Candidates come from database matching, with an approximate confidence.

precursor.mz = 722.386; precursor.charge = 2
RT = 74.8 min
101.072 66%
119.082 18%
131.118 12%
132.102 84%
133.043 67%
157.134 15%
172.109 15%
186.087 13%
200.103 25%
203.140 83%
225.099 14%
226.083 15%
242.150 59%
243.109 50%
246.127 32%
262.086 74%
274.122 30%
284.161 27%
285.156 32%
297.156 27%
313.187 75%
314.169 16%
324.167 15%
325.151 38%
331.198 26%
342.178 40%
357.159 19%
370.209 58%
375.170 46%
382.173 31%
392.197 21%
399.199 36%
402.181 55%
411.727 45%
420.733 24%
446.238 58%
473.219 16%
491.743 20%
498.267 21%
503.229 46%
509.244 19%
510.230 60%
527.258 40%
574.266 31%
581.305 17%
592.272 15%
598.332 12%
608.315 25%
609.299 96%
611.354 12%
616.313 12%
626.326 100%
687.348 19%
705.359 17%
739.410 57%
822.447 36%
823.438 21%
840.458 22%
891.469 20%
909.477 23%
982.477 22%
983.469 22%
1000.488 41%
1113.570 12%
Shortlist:
* QNVGQVITC[Carbamidomethyl]LQAL	almost certain
Modifications: carbamidomethylation on C9; Bonds covered: 11 of 12; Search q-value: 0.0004; Source protein: Myophilin-like isoform X1 (LOC116302598, A0A6P8IMJ4); Precursor neutral mass: 1442.757 Da; Specificity: one end was not made by the enzyme
Fragment annotation: b6 at 626.326 | b6-NH3 at 609.299 | y1 at 132.102 | y2 at 203.140 | y3-H2O at 313.187 | internal TC[Carbamidomethyl] at 262.086 | immonium C(cam) at 133.043 | a1 at 101.072 | b5-NH3 at 510.230 | internal LQ at 242.150 | b7 at 739.410 | internal C[Carbamidomethyl]LQ at 402.181 | b2 at 243.109 | internal ITC[Carbamidomethyl] at 375.170 | internal TC[Carbamidomethyl]LQ at 503.229 | b9 at 1000.488 | b5 at 527.258 | b3 at 342.178 | b3-NH3 at 325.151 | b4 at 399.199 | b8-H2O at 822.447 | internal C[Carbamidomethyl]L-CO at 246.127 | internal VGQ at 285.156 | b4-NH3 at 382.173 | internal C[Carbamidomethyl]L at 274.122 | y3 at 331.198 | b6-H2O at 608.315 | internal QA at 200.103 | b8 at 840.458 | b9-NH3 at 983.469 | b9-H2O at 982.477 | b8-NH3 at 823.438 | b5-H2O at 509.244 | internal ITC[Carbamidomethyl]-H2O at 357.159 | y6-H2O at 687.348 | y6 at 705.359 | y3-NH3 at 314.169 | internal C[Carbamidomethyl]LQA at 473.219 | b2-NH3 at 226.083 | b3-H2O at 324.167 | internal QA-CO at 172.109 | b2-H2O at 225.099 | internal GQ at 186.087 | a6 at 598.332 | b10 at 1113.570

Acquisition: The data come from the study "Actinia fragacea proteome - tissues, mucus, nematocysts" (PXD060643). Organism: Actinia fragacea. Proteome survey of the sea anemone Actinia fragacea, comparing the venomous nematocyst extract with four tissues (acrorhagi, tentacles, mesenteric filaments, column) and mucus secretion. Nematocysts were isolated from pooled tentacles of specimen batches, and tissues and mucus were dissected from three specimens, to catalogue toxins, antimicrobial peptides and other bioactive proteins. The sample: extract: SDT buffer protein extract, trypsin digest. Proteolysis: trypsin. For these measurements the instrument was Q Exactive HF and fragmentation was done by HCD.